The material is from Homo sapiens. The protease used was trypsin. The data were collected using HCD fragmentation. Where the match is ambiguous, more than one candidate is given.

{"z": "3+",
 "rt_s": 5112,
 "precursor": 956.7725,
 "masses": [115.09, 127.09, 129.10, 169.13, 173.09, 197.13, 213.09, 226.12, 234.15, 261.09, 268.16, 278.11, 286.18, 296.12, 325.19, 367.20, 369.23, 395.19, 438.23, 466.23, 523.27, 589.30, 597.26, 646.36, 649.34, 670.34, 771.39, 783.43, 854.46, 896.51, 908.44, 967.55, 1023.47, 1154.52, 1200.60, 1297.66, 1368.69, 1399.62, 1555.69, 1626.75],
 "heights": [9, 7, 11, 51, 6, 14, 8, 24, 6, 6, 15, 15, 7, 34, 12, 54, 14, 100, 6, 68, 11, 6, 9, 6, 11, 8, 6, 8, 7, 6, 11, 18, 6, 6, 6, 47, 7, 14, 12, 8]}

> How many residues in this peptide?
29 residues long.

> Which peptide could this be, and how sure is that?
(-17.03)-QSPVAMETASTGVAGVSSAMDHTFSTTSK
Estimated confidence: 99%

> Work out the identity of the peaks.
395.19 is b4, 466.23 is b5, 367.20 is a4, 169.13 is internal PV-CO, 296.12 is b3, 268.16 is internal PVA, 278.11 is b3-H2O, 197.13 is internal PV, 1399.62 is y13, 1555.69 is y15, 129.10 is y1-H2O, 908.44 is y8, 523.27 is y5, 597.26 is b6, 1626.75 is y16, 670.34 is y6, 173.09 is internal TA, 1154.52 is y10, 261.09 is internal ME, 234.15 is y2, 438.23 is a5, 771.39 is y7, 1023.47 is y9

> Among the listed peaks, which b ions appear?
b3, b4, b5 and b6.

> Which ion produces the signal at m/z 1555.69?
That's y15 at m/z 1555.69, in other words the last 15 residues (GVSSAMDHTFSTTSK), charge 1+.